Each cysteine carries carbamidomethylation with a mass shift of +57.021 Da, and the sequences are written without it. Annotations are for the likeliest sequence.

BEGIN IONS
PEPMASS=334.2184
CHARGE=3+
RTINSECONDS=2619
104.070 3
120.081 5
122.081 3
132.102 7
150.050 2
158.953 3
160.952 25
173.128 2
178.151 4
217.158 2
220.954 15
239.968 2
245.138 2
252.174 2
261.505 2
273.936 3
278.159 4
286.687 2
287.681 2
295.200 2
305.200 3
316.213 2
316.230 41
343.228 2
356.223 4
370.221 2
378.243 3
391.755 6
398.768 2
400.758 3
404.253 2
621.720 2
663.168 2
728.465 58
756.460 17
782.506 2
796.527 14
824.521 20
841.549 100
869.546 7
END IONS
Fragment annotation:
132.102 → y1
278.159 → b5-NH3 2+
343.228 → b3
370.221 → b7-NH3 2+
728.465 → a7
756.460 → b7
841.549 → a8
869.546 → b8
Best match: KTIQTIALI
Conf.: 35%
Not ruled out: KTLTKIPSL - 25%; anything else - 40%

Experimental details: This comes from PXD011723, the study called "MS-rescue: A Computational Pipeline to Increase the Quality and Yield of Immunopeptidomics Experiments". Species: Homo sapiens. Experimental condition: strain: Jurkat; material: cells; health: T-cell acute lymphoblastic leukemia; treatment: lysis with sodium deoxycholate; dose: 0.25% (w/v); extract: HLA class I immunoprecipitation (W6/32); fraction: pooled even fractions. No protease digestion was performed before the peptides were measured. The spectra were recorded on Orbitrap Fusion Lumos.